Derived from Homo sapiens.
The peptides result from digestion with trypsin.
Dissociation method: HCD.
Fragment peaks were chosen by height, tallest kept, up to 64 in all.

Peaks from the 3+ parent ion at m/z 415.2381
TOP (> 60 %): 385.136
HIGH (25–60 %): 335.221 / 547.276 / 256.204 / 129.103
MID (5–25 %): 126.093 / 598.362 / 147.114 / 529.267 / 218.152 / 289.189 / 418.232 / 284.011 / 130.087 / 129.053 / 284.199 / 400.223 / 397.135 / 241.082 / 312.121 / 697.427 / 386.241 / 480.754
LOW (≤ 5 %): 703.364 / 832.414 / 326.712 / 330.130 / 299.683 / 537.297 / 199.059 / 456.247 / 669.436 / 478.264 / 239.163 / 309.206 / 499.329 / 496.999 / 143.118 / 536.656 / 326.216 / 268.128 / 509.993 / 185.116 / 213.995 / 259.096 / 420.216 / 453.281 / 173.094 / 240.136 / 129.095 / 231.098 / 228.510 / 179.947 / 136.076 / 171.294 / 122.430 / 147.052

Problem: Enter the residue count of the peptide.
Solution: Its length is 11 residues.

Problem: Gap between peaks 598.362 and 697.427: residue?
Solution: Difference 99.065, in line with valine (V) (residue mass 99.068).

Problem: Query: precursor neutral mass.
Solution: Neutral mass = 3 × (m/z − 1.00728) = 1242.692 Da.

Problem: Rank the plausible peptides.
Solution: [Acetyl]-KIKEGVEEAAK
Chance of being right: 99%

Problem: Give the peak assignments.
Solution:
* 147.114 = y1 +K
* 218.152 = y2 +A
* 289.189 = y3 +A
* 418.232 = y4 +E
* 547.276 = y5 +E
* 703.364 = y7 +GV
* 832.414 = y8 +E
* 480.754 = y9++ +K
* 537.297 = y10++ +I
* 284.199 = b2 +[Acetyl]-KI
* 598.362 = b5 +KEG
* 299.683 = b5++
* 697.427 = b6 +V
* 478.264 = b8++ +EE
* 129.103 = y1-H2O
* 130.087 = y1-NH3
* 400.223 = y4-H2O
* 529.267 = y5-H2O
* 143.118 = a1
* 256.204 = a2
* 669.436 = a6
* 231.098 = internal EE-CO
* 241.082 = internal EE-H2O
* 259.096 = internal EE
* 312.121 = internal EEA-H2O
* 330.130 = internal EEA